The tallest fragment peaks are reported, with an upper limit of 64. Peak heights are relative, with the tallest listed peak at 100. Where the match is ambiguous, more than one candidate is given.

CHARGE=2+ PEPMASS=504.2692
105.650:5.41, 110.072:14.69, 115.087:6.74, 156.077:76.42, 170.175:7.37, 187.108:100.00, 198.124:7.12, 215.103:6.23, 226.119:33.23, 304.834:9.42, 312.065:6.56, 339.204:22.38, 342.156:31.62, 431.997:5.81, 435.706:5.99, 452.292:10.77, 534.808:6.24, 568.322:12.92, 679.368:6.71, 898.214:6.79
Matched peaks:
* 156.077 = y1 +H
* 342.156 = y2 +W
* 568.322 = y4 +LI
* 215.103 = b2 +DV
* 679.368 = y5-17
* 187.108 = a2
* 198.124 = int PQ-28
* 226.119 = int PQ
* 339.204 = int PQL
* 110.072 = H immonium
Sequence: DVPQLIWH
Match confidence: 0.98
Modified residues: none
Formula: C48H70N12O12
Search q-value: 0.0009
Protein match: Pyruvate dehydrogenase E1 component subunit alpha (pdhA, P21881)
Taxon: Bacillus subtilis
Peptide ends: one end was not made by the enzyme
Order not shown by the fragments: D1-V2, P3-Q4

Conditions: The sample analysed here came from Bacillus subtilis subsp. subtilis str. 168. Experimental condition: strain: 168. Enzyme: trypsin. The peptides were measured on Q Exactive.